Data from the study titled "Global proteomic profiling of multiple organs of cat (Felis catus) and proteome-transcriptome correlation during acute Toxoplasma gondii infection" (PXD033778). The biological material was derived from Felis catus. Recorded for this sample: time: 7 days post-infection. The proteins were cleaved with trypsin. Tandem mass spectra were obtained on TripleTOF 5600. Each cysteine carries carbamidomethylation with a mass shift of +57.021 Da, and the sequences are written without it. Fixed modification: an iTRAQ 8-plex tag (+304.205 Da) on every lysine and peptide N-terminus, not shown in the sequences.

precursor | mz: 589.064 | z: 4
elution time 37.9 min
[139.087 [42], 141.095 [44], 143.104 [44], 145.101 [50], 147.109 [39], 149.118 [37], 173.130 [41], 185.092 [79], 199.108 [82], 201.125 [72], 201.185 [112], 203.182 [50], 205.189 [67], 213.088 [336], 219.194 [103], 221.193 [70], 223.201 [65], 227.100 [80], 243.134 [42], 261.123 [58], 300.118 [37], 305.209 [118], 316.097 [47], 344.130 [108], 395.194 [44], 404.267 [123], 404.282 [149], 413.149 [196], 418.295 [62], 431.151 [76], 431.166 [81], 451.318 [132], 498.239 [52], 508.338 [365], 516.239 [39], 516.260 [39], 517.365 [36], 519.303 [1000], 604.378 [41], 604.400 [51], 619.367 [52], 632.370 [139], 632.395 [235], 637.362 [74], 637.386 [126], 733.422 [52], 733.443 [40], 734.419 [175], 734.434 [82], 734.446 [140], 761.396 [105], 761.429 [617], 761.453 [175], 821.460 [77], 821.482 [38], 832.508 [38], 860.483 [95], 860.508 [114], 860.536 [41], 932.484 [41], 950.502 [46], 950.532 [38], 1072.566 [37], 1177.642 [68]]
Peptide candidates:
1. VDIEVPDMSIESPEGK | 0.99
Formula: C88[13C]14H169N23[15N]2O35S; Calculated monoisotopic mass: 2352.2344 Da; Explained intensity: 52%; Bond coverage: 12 of 15; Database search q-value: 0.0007; Source protein: AHNAK nucleoprotein (AHNAK, A0ABI8ARF9); Position in protein: 2335-2350; Measured neutral mass: 2352.227 Da
Ion assignments: 451.32 y1 | 508.34 y2 | 637.39 y3 | 734.43 y4 | 821.46 y5 | 950.50 y6 | 404.28 b1 | 519.30 b2 | 632.40 b3 | 761.43 b4 | 860.51 b5 | 1072.57 b7 | 619.37 y3-H2O | 932.48 y6-H2O | 604.40 a3 | 832.51 a5 | 185.09 int(SP) | 213.09 int(PD) | 243.13 int(IE)